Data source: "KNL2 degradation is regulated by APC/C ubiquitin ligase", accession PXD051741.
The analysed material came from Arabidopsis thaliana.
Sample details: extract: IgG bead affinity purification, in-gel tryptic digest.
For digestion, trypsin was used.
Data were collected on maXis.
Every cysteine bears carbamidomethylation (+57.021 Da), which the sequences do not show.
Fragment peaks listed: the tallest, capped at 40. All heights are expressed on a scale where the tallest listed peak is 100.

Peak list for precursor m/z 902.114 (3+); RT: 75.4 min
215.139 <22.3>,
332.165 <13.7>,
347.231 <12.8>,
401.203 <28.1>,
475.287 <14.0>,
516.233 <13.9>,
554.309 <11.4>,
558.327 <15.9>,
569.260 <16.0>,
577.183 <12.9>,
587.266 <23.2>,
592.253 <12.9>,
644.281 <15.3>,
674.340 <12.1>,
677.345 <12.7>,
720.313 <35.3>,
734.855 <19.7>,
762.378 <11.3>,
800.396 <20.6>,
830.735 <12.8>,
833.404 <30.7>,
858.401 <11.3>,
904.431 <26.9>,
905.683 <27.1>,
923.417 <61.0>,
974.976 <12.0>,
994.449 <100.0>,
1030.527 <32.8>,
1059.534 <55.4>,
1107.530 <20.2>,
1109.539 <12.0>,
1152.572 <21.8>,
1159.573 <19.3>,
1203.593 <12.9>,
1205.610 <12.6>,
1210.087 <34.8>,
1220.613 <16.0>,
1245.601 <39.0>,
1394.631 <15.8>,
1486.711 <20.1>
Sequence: TLADN(deam)AGLNAMEIIAALYTGHGSGNTK
Match confidence: probable
Modified residues: deamidation on N5 | Calculated mass: 2703.3174 Da | Share of listed intensity explained: 33% | Cleavages seen: 8 of 26 | Observed mass: 2703.320 Da | Residues whose order the peaks leave open: T1-L2, L8-A15, A16-Y18, T19-K27
Fragment matches: 1059.534 [y21++]; 1245.601 [y25++]; 1210.087 [y24++]; 401.203 [b4]; 587.266 [b6]; 215.139 [b2]; 1152.572 [y23++]; 569.260 [b6-H2O]; 644.281 [b7]; 516.233 [b5]; 830.735 [y25+++]; 1205.610 [y12]; 858.401 [y9]